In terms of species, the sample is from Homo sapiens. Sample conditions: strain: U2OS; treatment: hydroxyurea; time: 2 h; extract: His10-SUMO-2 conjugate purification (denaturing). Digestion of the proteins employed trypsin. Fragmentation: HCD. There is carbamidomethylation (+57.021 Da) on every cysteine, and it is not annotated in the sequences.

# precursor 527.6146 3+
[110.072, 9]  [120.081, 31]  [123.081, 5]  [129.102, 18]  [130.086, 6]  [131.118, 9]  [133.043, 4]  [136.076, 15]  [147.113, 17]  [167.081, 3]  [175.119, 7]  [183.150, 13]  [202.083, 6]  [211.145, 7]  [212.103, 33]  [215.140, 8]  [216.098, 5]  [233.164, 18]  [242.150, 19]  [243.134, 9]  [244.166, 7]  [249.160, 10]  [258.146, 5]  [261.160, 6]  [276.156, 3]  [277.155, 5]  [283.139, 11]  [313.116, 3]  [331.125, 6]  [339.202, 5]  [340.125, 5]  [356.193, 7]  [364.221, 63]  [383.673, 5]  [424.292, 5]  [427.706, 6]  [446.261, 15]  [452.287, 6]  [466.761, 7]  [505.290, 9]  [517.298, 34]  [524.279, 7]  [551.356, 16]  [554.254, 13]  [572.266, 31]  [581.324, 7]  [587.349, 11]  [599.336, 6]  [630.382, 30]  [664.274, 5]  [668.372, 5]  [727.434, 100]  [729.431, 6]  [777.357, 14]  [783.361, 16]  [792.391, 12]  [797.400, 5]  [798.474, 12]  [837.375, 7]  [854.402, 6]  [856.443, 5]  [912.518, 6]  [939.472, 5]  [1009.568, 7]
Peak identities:
  727.434 y7
  364.221 y7++
  517.298 y5
  212.103 internal PN
  572.266 b5
  630.382 y6
  242.150 b2
  129.102 y1-H2O
  147.113 y1
  783.361 b7
  446.261 y4
  554.254 b5-H2O
  183.150 internal PL-CO
  798.474 y8
  283.139 internal PNA
  243.134 internal LE
  505.290 y10++
  215.140 internal LE-CO
  1009.568 y10
  837.375 b8-NH3
  356.193 b3
  211.145 internal PL
  331.125 internal NSE
  130.086 y1-NH3
  202.083 internal NS
  912.518 y9
  854.402 b8
  452.287 internal PLAGL
  258.146 y2-H2O
  339.202 internal PLAG
  313.116 internal NSE-H2O
  276.156 y2
Best match: LQNSEPNAPLAGLEK (99%)
Theoretical neutral mass: 1579.8206 Da; Matched intensity: 66%; Backbone bonds with an ion: 11 of 14; Source protein: Sal-like protein 1 (SALL1, Q9NSC2); Residues: 1285-1299; Precursor neutral mass: 1579.822 Da